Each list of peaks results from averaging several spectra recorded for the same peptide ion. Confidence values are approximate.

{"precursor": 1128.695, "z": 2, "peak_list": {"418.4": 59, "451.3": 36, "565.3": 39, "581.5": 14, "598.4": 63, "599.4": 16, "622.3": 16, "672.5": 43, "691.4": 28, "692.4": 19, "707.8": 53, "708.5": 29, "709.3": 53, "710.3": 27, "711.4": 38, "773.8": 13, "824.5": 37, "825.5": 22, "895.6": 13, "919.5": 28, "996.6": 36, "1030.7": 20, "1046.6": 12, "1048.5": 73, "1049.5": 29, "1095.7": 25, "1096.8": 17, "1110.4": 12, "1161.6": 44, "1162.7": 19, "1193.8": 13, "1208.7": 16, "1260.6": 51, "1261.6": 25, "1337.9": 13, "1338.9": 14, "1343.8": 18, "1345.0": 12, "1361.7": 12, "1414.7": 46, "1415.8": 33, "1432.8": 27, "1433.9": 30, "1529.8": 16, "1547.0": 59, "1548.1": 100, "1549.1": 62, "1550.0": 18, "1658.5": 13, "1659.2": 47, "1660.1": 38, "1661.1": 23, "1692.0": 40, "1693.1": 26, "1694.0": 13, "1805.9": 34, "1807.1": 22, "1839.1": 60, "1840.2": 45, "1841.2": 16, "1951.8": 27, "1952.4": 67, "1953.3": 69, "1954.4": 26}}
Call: [+304.2054]-LFGSPIEIVTALIFK[+304.2054]
Estimated confidence: secure, 99%
Molecular formula: C95[13C]14H178N22[15N]2O26
Monoisotopic mass: 2255.3755 Da
Intensity explained: 73%
Protein: Jacalin-related lectin 35 (JAL35, O04309)
Order taken from the database: P5-I6
Fragment assignments: 418.4 -> b1, 451.3 -> y1, 565.3 -> b2, 598.4 -> y2, 599.4 -> y2 iso1, 622.3 -> b3, 691.4 -> b4-18, 709.3 -> b4, 710.3 -> b4 iso1, 711.4 -> y3, 824.5 -> y4, 825.5 -> y4 iso1, 895.6 -> y5, 919.5 -> b6, 996.6 -> y6, 1030.7 -> b7-18, 1048.5 -> b7, 1049.5 -> b7 iso1, 1095.7 -> y7, 1096.8 -> y7 iso1, 1161.6 -> b8, 1162.7 -> b8 iso1, 1208.7 -> y8, 1260.6 -> b9, 1261.6 -> b9 iso1, 1337.9 -> y9, 1343.8 -> b10-18, 1361.7 -> b10, 1414.7 -> b11-18, 1415.8 -> b11-18 iso1, 1432.8 -> b11, 1433.9 -> y10-17, 1529.8 -> y11-18, 1548.1 -> y11, 1549.1 -> y11 iso1, 1659.2 -> b13, 1660.1 -> b13 iso1, 1692.0 -> y13, 1693.1 -> y13 iso1, 1805.9 -> b14, 1807.1 -> b14 iso1, 1839.1 -> y14, 1840.2 -> y14 iso1

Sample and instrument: The sample is from Arabidopsis thaliana. These are CID spectra. MS2 resolution: low (0.5 m/z tolerance).